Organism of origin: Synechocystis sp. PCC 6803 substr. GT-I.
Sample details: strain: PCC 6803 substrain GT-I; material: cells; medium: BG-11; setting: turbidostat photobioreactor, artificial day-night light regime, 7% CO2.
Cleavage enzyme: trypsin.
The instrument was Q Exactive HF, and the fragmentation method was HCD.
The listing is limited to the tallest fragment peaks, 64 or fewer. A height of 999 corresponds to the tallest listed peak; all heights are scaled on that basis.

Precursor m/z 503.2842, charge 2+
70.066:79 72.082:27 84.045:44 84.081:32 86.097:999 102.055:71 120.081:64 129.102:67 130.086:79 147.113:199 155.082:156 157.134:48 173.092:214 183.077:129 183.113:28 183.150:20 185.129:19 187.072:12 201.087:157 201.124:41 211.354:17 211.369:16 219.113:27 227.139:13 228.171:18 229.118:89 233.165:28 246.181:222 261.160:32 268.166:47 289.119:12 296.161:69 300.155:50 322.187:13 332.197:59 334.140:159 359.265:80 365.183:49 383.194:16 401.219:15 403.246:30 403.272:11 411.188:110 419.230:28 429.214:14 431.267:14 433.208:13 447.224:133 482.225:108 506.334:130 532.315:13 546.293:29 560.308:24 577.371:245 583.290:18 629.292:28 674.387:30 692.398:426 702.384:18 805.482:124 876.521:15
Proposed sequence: EALDAFIVK
ID confidence: 0.99
Alternatives: n/a
Elemental formula: C47H76N10O14; Monoisotopic mass: 1004.5542 Da; Mass error: -0.4 ppm; Cleavages seen: 8 of 8; Organism: Synechocystis sp.
Annotated peaks: 72.082 (V immonium), 84.045 (E-H2O immonium), 84.081 (K-NH3 immonium), 86.097 (L/I immonium), 102.055 (a1), 120.081 (F immonium), 129.102 (y1-H2O), 130.086 (y1-NH3), 147.113 (y1), 157.134 (int. AL-CO), 173.092 (a2), 183.077 (b2-H2O), 185.129 (int. AL), 187.072 (int. DA), 201.087 (b2), 201.124 (int. LD-CO), 219.113 (int. AF), 228.171 (y2-H2O), 229.118 (int. LD), 233.165 (int. FI-CO), 246.181 (y2), 261.160 (int. FI), 296.161 (b3-H2O), 300.155 (int. ALD), 332.197 (int. AFI), 334.140 (int. DAF), 359.265 (y3), 403.246 (y7²⁺), 411.188 (b4-H2O), 431.267 (int. AFIV), 447.224 (int. LDAF), 482.225 (b5-H2O), 506.334 (y4), 577.371 (y5), 629.292 (b6-H2O), 674.387 (y6-H2O), 692.398 (y6), 805.482 (y7), 876.521 (y8)